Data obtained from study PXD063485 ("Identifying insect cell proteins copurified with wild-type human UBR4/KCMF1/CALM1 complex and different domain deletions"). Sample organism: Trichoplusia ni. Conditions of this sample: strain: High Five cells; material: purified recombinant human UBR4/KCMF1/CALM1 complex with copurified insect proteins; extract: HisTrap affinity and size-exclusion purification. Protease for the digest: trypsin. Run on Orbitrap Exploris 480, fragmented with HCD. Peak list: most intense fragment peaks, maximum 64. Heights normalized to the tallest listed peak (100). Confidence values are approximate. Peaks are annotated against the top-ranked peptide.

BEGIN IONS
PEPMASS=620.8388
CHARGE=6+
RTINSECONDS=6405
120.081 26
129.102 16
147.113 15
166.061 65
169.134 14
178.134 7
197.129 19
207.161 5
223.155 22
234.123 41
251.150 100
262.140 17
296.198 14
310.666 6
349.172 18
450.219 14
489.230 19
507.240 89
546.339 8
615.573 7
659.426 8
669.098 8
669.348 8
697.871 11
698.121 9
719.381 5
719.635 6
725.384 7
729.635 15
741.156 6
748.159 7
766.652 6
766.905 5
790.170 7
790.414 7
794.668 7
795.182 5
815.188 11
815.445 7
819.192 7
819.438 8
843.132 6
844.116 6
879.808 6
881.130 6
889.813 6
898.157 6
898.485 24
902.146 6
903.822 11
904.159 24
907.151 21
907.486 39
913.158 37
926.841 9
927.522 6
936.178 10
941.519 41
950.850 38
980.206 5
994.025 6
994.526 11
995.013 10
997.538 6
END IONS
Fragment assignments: y1 147.11, y2 262.14, y3 349.17, y4 450.22, y5 507.24, y6^2 310.67, b2 251.15, b5 546.34, b6 659.43, y1-H2O 129.10, y5-H2O 489.23, a2 223.16, internal PVV 296.20, imm(F) 120.08
Candidates, best first:
#1 IHPVVLFQIVDAYERRNADSHRVIGTLLGTSDK	0.90
Mods: none; Calculated monoisotopic mass: 3718.9907 Da; Precursor error: -0.4 ppm; Matched intensity: 36%; Bond coverage: 9 of 32; Source protein: Eukaryotic translation initiation factor 3 subunit F (LOC113506587, A0A7E5WWK3); Residues: 9-41; Neutral mass: 3718.989 Da; Order not shown by the fragments: I1-H2, P3-V5, F7-L27